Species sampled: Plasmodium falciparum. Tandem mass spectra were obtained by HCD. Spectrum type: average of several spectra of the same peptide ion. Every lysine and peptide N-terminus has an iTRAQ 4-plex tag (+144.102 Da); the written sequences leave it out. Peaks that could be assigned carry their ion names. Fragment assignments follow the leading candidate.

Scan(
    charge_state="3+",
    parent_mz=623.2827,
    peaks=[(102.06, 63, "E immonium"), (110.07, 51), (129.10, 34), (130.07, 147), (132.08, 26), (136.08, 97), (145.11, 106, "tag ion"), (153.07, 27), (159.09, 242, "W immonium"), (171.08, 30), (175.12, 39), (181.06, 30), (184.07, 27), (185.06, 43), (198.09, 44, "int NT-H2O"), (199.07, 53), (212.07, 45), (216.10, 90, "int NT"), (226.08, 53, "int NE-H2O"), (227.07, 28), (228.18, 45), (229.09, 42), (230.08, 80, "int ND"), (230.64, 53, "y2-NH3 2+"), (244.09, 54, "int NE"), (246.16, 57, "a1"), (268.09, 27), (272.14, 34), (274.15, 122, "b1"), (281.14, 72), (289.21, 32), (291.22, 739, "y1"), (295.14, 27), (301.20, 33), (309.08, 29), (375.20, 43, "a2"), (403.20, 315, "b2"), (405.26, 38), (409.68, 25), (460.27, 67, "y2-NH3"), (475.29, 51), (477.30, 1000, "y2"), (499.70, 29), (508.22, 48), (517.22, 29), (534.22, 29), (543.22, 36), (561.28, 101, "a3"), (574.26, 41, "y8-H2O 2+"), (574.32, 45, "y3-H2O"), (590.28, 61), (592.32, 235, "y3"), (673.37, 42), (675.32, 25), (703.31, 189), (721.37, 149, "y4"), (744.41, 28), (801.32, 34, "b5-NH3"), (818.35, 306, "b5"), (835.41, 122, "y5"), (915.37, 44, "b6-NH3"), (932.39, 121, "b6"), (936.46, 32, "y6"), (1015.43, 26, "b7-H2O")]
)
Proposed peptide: EEWNDNTNEDWK
Reliability: 99%
Modifications: only the fixed ones; Calculated mass: 1866.8264 Da; Intensity explained: 73%; Organism: Plasmodium falciparum; Stretches of unproven order: W3-D5